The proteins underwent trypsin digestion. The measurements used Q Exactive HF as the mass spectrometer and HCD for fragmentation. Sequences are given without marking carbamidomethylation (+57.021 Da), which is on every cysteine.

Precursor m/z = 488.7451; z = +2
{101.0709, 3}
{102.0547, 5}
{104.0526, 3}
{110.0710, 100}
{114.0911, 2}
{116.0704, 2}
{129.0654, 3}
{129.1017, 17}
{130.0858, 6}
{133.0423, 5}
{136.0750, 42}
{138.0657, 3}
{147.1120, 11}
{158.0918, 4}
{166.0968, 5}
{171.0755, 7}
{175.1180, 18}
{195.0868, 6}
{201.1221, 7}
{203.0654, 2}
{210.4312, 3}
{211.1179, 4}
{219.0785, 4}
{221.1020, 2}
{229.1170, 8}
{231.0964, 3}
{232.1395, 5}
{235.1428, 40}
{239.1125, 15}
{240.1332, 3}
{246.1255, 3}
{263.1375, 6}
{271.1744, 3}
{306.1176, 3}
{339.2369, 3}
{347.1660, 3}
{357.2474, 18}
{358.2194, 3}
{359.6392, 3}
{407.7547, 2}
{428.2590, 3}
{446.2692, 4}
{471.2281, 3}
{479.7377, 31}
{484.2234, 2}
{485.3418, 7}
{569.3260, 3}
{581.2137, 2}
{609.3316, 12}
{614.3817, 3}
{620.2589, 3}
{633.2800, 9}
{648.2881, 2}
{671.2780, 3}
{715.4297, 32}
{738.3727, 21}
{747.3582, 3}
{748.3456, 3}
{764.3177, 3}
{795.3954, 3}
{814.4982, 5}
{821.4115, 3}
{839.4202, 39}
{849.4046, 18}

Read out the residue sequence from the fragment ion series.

The precursor ion at m/z 488.7451 carries charge 2+, so its neutral mass is 975.476 Da.

y ladder, starting at 19.018 for water plus a proton, read from the C-terminus:
y1 175.1180: +156.1002 = R
y ion 446.2692: +271.1512 = a gap of unknown composition
y ion 609.3316: +163.0624 = Y
y ion 738.3727: +129.0411 = E
y ion 839.4202: +101.0475 = T
MH+ - last y ion: 137.06 = H

Reading, N- to C-terminus: HTEY[271.1512 Da]R (unresolved stretches are given as masses).

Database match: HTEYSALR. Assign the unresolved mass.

SAL accounts for the 271.1512 gap (calc. 271.153).
Total: 975.477 Da calculated, 975.476 Da from the precursor.

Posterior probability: 0.99
Peak annotations:
175.1180 y1+
446.2692 y4+
609.3316 y5+
738.3727 y6+
839.4202 y7+
239.1125 b2+
158.0918 y1-NH3+
271.1744 y2-NH3+
428.2590 y4-H2O+
821.4115 y7-H2O+
221.1020 b2-H2O+
671.2780 b6-H2O+
211.1179 a2+
479.7377 prec-H2O++
231.0964 internal-TE
102.0547 E immonium
110.0710 H immonium
136.0750 Y immonium